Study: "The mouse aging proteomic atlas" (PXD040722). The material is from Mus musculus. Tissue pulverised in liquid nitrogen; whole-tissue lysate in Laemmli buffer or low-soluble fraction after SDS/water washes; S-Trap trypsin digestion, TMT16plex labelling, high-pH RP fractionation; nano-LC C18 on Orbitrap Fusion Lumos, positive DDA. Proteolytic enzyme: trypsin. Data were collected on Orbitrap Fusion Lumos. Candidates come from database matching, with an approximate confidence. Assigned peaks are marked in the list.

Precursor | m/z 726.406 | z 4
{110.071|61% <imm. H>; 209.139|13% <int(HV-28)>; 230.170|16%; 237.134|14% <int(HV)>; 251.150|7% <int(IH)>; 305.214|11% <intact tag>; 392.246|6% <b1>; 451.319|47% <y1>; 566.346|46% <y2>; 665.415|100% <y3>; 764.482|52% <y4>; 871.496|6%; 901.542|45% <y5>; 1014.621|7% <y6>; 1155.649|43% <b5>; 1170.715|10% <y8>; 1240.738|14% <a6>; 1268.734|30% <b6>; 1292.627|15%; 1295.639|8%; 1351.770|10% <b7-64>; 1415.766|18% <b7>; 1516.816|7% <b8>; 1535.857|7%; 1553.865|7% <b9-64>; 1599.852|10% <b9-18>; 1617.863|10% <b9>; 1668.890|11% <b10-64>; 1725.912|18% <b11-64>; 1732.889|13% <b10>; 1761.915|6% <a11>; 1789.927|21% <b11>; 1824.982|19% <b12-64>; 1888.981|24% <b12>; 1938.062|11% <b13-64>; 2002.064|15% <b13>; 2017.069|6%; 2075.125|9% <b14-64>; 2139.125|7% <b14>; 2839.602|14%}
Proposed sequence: (tmtpro)-SK(tmtpro)ESDIM(ox)TTN(deam)GVIHVVDK(tmtpro)
Probability: 0.99
Mods: a TMTpro tag on the N-terminus, a TMTpro tag on K2, oxidation on M7, deamidation on N10 and a TMTpro tag on K18 | Formula: C107[13C]21H215N25[15N]6O41S | Bonds covered: 14 of 17 | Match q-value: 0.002 | Protein match: Periostin (Postn, Q62009) | Taxon: Mus musculus | Observed mass: 2901.595 Da | Stretches of unproven order: K2-D5